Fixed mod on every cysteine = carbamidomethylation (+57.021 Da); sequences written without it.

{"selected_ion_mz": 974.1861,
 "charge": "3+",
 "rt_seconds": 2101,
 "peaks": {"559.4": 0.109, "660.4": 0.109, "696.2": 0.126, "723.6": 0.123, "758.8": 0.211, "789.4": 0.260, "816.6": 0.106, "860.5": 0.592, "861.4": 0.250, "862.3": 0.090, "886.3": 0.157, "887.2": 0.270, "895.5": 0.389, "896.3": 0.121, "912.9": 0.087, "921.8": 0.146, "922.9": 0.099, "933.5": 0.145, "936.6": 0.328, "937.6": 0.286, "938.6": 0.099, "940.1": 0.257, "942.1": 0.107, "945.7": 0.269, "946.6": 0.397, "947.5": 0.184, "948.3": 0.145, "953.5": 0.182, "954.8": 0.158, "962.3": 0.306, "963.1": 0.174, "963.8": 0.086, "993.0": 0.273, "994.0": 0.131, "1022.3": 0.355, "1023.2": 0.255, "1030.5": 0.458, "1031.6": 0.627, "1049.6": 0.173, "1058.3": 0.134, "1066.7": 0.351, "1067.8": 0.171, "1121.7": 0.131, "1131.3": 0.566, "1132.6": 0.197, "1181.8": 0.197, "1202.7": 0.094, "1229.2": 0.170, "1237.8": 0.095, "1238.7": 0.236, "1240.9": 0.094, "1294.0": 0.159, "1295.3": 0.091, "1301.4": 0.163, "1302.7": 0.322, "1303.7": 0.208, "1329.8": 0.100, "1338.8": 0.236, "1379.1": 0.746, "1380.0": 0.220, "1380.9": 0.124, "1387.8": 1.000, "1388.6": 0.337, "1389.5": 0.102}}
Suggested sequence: NAVRPGEVLPNGQIADSATGIAETLEAVK
Certainty: 0.99
Monoisotopic mass: 2919.5302 Da
Precursor mass error: +2.2 ppm
Intensity explained: 43%
Bond coverage: 15 of 28
Measured neutral mass: 2919.536 Da
Order taken from the database: N1-R4, P5-V8, P10-I14, G20-I21, L25-E26, A27-V28
Assigned peaks: 559.4 [y5], 660.4 [y6], 723.6 [b14++], 758.8 [b15++], 789.4 [y7], 816.6 [b16++], 860.5 [y8], 861.4 [y8 isotope], 895.5 [b18++], 936.6 [b9], 993.0 [y20++], 1022.3 [b21-H2O++], 1030.5 [y10], 1049.6 [y21++], 1066.7 [b22++], 1131.3 [b23++], 1181.8 [b24++], 1202.7 [y12], 1240.9 [y25++], 1302.7 [b26++], 1387.8 [b28++]

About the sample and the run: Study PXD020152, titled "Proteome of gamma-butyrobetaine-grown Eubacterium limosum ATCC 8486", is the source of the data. Origin (species): Eubacterium limosum. Cells lysed (RIPA, urea/thiourea), TCA precipitated, reduced, alkylated, trypsin digested; online 2D LC (high-pH C18 in 8 fractions, then low-pH C18) on Orbitrap Fusion, data-dependent MS/MS. Conditions of this sample: strain: ATCC 8486; genome: CP019962.1; material: cells; treatment: gamma-butyrobetaine as growth substrate; dose: 50 mM; medium: defined anaerobic low salt medium. Enzymatic digestion was performed using trypsin. Acquisition instrument: Orbitrap Fusion. Fragments were measured at unit resolution, so match them within 0.5 m/z.